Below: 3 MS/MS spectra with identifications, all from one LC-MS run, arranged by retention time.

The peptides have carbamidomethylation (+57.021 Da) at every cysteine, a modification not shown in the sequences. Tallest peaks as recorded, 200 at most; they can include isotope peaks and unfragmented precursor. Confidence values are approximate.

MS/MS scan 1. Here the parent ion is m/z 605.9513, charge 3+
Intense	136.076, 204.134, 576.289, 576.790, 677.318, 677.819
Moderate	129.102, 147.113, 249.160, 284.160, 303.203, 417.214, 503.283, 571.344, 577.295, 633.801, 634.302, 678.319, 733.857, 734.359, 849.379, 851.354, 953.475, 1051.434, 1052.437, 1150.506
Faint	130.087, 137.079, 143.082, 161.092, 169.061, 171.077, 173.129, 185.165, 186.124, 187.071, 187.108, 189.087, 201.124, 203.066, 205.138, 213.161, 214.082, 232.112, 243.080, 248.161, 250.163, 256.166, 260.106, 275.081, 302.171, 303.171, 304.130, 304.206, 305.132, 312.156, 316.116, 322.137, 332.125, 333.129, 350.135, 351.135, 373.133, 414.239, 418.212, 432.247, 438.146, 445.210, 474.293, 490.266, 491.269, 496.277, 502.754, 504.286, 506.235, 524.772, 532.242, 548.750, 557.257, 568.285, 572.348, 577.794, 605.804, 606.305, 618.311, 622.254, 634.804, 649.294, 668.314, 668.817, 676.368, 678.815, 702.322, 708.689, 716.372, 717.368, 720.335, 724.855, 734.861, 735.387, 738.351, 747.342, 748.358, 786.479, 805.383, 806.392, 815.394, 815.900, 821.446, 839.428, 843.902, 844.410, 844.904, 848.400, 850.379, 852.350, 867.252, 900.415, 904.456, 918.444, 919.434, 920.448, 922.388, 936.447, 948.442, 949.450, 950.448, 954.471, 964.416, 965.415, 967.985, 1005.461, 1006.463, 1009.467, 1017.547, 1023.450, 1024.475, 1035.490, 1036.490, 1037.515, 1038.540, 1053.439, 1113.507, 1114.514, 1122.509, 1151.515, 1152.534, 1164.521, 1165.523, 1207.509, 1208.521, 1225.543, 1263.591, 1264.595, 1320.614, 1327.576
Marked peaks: 147.113 [y1] | 204.134 [y2] | 303.203 [y3] | 432.247 [y4] | 503.283 [y5] | 618.311 [y6] | 848.400 [y8] | 502.754 [y9++] | 576.289 [y10++] | 633.801 [y11++] | 677.318 [y12++] | 733.857 [y13++] | 815.394 [y14++] | 843.902 [y15++] | 187.071 [b2] | 350.135 [b3] | 129.102 [y1-H2O] | 130.087 [y1-NH3] | 186.124 [y2-H2O] | 187.108 [y2-NH3] | 414.239 [y4-H2O] | 668.314 [y12-H2O++] | 724.855 [y13-H2O++] | 169.061 [b2-H2O] | 332.125 [b3-H2O] | 445.210 [b4-H2O] | 532.242 [b5-H2O] | 322.137 [a3] | 173.129 [internal-IS-CO] | 201.124 [internal-IS] | 203.066 [internal-SD] | 316.116 [internal-EDA] | 506.235 [internal-SDFR] | 136.076 [imm(Y)] | 137.079 [imm(Y) M+1] | 205.138 [y2 M+1] | 304.206 [y3 M+1] | 333.129 [b3-H2O M+1] | 351.135 [b3 M+1] | 504.286 [y5 M+1] | 576.790 [y10++ M+1] | 577.295 [y10++ M+2] | 577.794 [y10++ M+3] | 634.302 [y11++ M+1] | 634.804 [y11++ M+2] | 668.817 [y12-H2O++ M+1] | 677.819 [y12++ M+1] | 678.319 [y12++ M+2] | 678.815 [y12++ M+3] | 734.359 [y13++ M+1] | 734.861 [y13++ M+2] | 815.900 [y14++ M+1] | 844.410 [y15++ M+1]
Interpretation: EGYISDFRTEDAEVGK (firm, 99%)

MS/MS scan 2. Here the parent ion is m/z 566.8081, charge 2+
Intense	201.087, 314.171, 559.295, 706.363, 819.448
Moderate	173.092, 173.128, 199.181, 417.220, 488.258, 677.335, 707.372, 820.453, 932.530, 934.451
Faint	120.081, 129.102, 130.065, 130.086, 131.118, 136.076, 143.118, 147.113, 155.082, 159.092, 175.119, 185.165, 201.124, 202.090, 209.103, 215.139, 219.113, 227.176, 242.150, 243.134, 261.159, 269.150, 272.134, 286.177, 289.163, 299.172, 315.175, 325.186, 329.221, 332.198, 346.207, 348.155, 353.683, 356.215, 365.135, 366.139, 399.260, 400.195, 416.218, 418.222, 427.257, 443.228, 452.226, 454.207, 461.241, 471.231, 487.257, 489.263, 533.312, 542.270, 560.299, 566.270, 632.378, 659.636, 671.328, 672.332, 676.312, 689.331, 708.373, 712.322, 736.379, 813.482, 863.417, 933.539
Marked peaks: 175.119 [y1] | 289.163 [y2] | 417.220 [y3] | 488.258 [y4] | 559.295 [y5] | 706.363 [y6] | 353.683 [y6++] | 819.448 [y7] | 932.530 [y8] | 201.087 [b2] | 314.171 [b3] | 427.257 [b4] | 272.134 [y2-NH3] | 400.195 [y3-NH3] | 471.231 [y4-NH3] | 542.270 [y5-NH3] | 689.331 [y6-NH3] | 173.092 [a2] | 286.177 [a3] | 399.260 [a4] | 199.181 [internal-LL-CO] | 215.139 [internal-EL-CO] | 219.113 [internal-FA] | 227.176 [internal-LL] | 243.134 [internal-EL] | 261.159 [internal-LF] | 332.198 [internal-LFA] | 356.215 [internal-ELL] | 120.081 [imm(F)] | 202.090 [b2 M+1] | 315.175 [b3 M+1] | 418.222 [y3 M+1] | 489.263 [y4 M+1] | 560.299 [y5 M+1] | 707.372 [y6 M+1] | 708.373 [y6 M+2] | 820.453 [y7 M+1] | 933.539 [y8 M+1]
Interpretation: AELLFAAQNR (firm, 99%)

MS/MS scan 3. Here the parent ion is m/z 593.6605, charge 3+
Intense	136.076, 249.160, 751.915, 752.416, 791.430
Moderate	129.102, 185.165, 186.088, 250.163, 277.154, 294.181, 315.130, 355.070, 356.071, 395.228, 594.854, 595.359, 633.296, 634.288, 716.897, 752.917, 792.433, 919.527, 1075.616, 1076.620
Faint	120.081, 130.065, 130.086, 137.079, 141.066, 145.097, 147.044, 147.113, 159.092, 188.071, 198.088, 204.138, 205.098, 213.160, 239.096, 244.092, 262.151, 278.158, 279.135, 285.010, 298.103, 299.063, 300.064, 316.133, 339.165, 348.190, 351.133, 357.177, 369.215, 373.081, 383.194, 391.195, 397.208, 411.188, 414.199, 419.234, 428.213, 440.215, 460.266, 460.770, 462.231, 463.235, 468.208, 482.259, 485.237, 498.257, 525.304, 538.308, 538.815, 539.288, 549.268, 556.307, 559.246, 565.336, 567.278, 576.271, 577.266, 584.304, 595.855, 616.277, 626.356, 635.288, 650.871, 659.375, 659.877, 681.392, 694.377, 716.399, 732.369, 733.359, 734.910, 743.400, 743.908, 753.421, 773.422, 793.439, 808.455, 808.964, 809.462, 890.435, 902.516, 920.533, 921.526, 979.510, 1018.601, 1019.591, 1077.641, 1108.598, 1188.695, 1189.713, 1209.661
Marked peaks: 147.113 [y1] | 294.181 [y2] | 395.228 [y3] | 565.336 [y5] | 694.377 [y6] | 791.430 [y7] | 919.527 [y8] | 460.266 [y8++] | 1018.601 [y9] | 1075.616 [y10] | 538.308 [y10++] | 1188.695 [y11] | 659.375 [y12++] | 716.399 [y13++] | 751.915 [y14++] | 808.455 [y15++] | 277.154 [b2] | 348.190 [b3] | 462.231 [b4] | 743.400 [b14++] | 129.102 [y1-H2O] | 130.086 [y1-NH3] | 773.422 [y7-H2O] | 249.160 [a2] | 186.088 [internal-AN] | 244.092 [internal-NE] | 315.130 [internal-ANE] | 339.165 [internal-NEL-H2O] | 357.177 [internal-NEL] | 397.208 [internal-PEGI] | 414.199 [internal-NELG] | 428.213 [internal-IANE] | 498.257 [internal-PEGIT] | 120.081 [imm(F)] | 136.076 [imm(Y)] | 137.079 [imm(Y) M+1] | 250.163 [a2 M+1] | 278.158 [b2 M+1] | 316.133 [internal-ANE M+1] | 460.770 [y8++ M+1] | 463.235 [b4 M+1] | 538.815 [y10++ M+1] | 659.877 [y12++ M+1] | 716.897 [y13++ M+1] | 743.908 [b14++ M+1] | 752.416 [y14++ M+1] | 752.917 [y14++ M+2] | 753.421 [y14++ M+3] | 792.433 [y7 M+1] | 793.439 [y7 M+2] | 920.533 [y8 M+1] | 1076.620 [y10 M+1]
Interpretation: YIANELGVKPEGITFK (firm, 99%)

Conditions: Digestion was done with trypsin. Instrument: Q Exactive (fragmentation by HCD).